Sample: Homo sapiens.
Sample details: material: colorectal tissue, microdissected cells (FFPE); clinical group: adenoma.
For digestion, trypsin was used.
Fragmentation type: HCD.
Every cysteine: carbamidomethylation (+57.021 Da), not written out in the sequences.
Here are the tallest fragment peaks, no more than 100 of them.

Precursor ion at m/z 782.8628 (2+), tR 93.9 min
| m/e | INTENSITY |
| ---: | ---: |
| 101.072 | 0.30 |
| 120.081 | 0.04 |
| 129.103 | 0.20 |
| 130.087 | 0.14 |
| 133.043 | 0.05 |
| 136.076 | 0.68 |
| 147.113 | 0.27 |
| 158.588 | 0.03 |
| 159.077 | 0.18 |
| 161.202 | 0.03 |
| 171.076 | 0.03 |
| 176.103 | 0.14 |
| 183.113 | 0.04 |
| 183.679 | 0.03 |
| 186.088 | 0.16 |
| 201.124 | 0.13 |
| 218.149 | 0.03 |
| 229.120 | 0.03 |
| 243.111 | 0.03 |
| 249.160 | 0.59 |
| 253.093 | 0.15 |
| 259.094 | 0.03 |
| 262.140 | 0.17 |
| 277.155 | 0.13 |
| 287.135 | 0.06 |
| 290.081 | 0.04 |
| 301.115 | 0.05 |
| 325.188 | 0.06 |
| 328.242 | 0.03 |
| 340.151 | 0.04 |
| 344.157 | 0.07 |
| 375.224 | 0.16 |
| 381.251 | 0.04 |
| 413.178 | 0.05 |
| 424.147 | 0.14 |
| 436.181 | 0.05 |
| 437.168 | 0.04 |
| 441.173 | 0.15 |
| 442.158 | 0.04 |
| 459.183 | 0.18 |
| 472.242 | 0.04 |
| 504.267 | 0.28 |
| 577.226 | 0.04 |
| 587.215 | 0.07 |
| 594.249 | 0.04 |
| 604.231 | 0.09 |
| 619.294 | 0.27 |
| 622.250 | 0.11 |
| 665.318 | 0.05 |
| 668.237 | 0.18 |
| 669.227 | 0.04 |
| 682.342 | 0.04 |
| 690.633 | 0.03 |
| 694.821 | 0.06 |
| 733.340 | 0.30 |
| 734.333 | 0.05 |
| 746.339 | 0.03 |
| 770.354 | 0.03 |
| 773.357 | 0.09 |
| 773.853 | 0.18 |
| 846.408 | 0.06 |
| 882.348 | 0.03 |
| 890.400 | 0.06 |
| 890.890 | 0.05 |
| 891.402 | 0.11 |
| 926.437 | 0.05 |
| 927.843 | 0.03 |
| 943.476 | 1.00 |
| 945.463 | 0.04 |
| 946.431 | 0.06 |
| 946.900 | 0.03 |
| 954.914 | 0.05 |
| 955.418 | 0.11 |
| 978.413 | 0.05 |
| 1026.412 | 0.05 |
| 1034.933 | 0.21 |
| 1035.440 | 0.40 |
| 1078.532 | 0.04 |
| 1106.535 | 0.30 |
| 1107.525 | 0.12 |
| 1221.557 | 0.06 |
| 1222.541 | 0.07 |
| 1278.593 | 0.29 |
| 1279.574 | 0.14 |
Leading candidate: TGQGDYPLNN(deam)ELDK (very high, 99%)
Calculated mass: 1563.7053 Da
Error: +3.7 ppm
Bonds covered: 11 of 13
Protein match: E3 UFM1-protein ligase 1 (UFL1, O94874)
Position in protein: 746-759
Species: Homo sapiens
Order not shown by the fragments: T1-G2, P7-L8
Marked peaks: 101.072 (imm Q), 129.103 (y1-18), 130.087 (y1-17), 136.076 (imm Y), 147.113 (y1), 159.077 (b2), 186.088 (GQ internal), 201.124 (LD-28 internal), 229.120 (LD internal), 243.111 (GQG internal), 262.140 (y2), 287.135 (b3), 301.115 (QGD internal), 325.188 (PLN internal), 344.157 (b4), 375.224 (y3), 441.173 (b5-18), 442.158 (b5-17), 459.183 (b5), 472.242 (y8(2+)), 504.267 (y4), 594.249 (a6), 604.231 (b6-18), 619.294 (y5), 622.250 (b6), 682.342 (PLNN(deam)EL internal), 694.821 (y12-18(2+)), 733.340 (y6), 773.853 (precursor-18(2+)), 943.476 (y8), 946.431 (b9), 1106.535 (y9), 1221.557 (y10), 1278.593 (y11)